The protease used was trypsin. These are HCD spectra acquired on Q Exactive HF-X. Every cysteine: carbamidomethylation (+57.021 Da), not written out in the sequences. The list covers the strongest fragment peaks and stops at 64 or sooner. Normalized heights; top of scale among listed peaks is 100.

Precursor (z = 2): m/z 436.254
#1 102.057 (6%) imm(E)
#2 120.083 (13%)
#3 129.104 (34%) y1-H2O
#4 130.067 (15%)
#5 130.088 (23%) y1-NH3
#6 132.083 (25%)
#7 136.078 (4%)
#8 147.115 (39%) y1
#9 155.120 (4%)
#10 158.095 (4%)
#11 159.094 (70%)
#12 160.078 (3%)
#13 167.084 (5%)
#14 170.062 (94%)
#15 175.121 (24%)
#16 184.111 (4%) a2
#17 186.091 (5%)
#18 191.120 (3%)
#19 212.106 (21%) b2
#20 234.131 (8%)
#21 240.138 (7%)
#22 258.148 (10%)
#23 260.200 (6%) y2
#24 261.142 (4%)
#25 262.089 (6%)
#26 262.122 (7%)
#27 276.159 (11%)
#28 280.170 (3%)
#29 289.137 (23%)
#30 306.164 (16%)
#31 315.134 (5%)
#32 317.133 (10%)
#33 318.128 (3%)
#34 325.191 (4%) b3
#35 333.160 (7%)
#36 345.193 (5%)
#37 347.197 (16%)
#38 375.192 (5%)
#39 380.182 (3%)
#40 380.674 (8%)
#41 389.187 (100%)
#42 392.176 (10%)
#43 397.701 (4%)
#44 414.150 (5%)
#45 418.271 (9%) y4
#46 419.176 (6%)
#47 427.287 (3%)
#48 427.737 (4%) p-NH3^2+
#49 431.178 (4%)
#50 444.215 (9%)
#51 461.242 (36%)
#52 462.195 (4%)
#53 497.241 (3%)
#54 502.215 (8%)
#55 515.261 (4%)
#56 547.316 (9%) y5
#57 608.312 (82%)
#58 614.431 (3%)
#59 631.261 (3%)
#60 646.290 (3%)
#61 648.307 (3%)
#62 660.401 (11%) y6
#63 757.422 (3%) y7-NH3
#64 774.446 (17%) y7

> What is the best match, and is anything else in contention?
PNIESAIK [99%]

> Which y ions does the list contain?
y1, y2, y4, y5, y6 and y7.